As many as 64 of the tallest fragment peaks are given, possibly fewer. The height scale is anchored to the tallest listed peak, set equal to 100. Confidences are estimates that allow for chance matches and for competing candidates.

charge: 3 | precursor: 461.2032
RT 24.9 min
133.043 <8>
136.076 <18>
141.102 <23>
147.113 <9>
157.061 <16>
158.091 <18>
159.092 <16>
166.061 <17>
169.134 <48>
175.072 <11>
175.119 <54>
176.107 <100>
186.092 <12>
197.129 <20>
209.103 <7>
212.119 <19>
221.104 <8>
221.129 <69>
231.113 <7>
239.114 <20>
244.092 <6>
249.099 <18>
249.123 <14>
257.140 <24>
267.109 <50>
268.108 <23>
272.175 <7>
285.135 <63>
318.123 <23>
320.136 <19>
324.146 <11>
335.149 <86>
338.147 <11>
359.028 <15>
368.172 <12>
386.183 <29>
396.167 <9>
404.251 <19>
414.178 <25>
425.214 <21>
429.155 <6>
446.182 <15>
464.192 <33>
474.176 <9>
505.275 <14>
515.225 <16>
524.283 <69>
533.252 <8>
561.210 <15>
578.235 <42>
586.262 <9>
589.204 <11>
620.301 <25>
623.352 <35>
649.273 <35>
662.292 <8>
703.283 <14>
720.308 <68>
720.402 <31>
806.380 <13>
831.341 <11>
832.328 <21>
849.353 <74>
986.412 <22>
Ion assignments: 175.119 = y1 +R, 335.149 = y2 +C(cam), 464.192 = y3 +E, 578.235 = y4 +N, 649.273 = y5 +A, 720.308 = y6 +A, 849.353 = y7 +E, 986.412 = y8 +H, 249.123 = b2 +FT, 533.252 = b4 +FH, 662.292 = b5 +E, 158.091 = y1-NH3, 318.123 = y2-NH3, 446.182 = y3-H2O, 561.210 = y4-NH3, 703.283 = y6-NH3, 831.341 = y7-H2O, 832.328 = y7-NH3, 231.113 = b2-H2O, 515.225 = b9-H2O++, 221.129 = a2, 239.114 = internal-HE-CO, 244.092 = internal-NE, 249.099 = internal-HE-H2O, 257.140 = internal-FH-CO, 267.109 = internal-HE, 285.135 = internal-FH, 320.136 = internal-HEA-H2O, 338.147 = internal-HEA, 368.172 = internal-TFH-H2O, 386.183 = internal-TFH, 396.167 = internal-FHE-H2O, 414.178 = internal-FHE, 133.043 = immonium C(cam)
Best hit: FTFHEAANEC(cam)R
Confidence: 0.99
Formula: C59H84N18O19S | Share of listed intensity explained: 60% | Bond coverage: 9 of 10 | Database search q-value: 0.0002 | From protein: Aggrecan core protein (ACAN, F7C3C6) | Species: Equus caballus | Precursor neutral mass: 1380.588 Da

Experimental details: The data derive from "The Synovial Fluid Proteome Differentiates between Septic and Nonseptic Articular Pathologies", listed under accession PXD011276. The sample was sourced from Equus caballus. The study profiles the equine synovial fluid proteome to find protein markers that separate septic from non-septic joint disease, and osteoarthritis from osteochondrosis. Synovial fluid from clinically diagnosed horses and from healthy abattoir joints was compared by label-free quantitative proteomics. The runs here cover the healthy, osteoarthritis and osteochondrosis groups. Protein digestion was performed with trypsin. Spectra were acquired on Q Exactive.